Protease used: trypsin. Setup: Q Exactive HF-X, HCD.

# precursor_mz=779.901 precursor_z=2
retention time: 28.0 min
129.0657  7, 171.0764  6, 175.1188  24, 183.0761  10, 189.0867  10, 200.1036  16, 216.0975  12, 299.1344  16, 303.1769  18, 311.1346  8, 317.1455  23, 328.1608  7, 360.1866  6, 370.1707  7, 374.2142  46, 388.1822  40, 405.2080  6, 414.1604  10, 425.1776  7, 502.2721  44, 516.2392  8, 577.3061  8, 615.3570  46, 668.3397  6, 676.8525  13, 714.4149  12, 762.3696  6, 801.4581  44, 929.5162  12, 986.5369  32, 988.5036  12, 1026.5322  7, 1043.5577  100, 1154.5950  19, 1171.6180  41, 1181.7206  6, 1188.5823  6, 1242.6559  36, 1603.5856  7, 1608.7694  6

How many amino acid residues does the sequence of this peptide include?
Residues: 15.

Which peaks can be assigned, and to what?
m/z 175.1188: y1+ +R
m/z 303.1769: y2+ +Q
m/z 374.2142: y3+ +A
m/z 502.2721: y4+ +Q
m/z 615.3570: y5+ +L
m/z 801.4581: y7+ +SV
m/z 929.5162: y8+ +Q
m/z 986.5369: y9+ +G
m/z 1043.5577: y10+ +G
m/z 1171.6180: y11+ +Q
m/z 1242.6559: y12+ +A
m/z 189.0867: b2+ +TS
m/z 317.1455: b3+ +Q
m/z 388.1822: b4+ +A
m/z 516.2392: b5+ +Q
m/z 1026.5322: y10-NH3+
m/z 1154.5950: y11-NH3+
m/z 577.3061: y11-H2O++
m/z 676.8525: y13-H2O++
m/z 171.0764: b2-H2O+
m/z 299.1344: b3-H2O+
m/z 370.1707: b4-H2O+
m/z 360.1866: a4+
m/z 200.1036: internal QA
m/z 216.0975: internal SQ
m/z 328.1608: internal QAQ

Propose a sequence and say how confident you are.
TSQAQGGQSVLQAQR (99%)

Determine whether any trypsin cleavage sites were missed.
None were missed.

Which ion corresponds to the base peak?
It is y10+ at m/z 1043.5577: the last 10 residues (GGQSVLQAQR), charge 1+.

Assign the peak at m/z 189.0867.
The peak at m/z 189.0867 comes from b2+, that is, the first 2 residues (TS), charge 1+.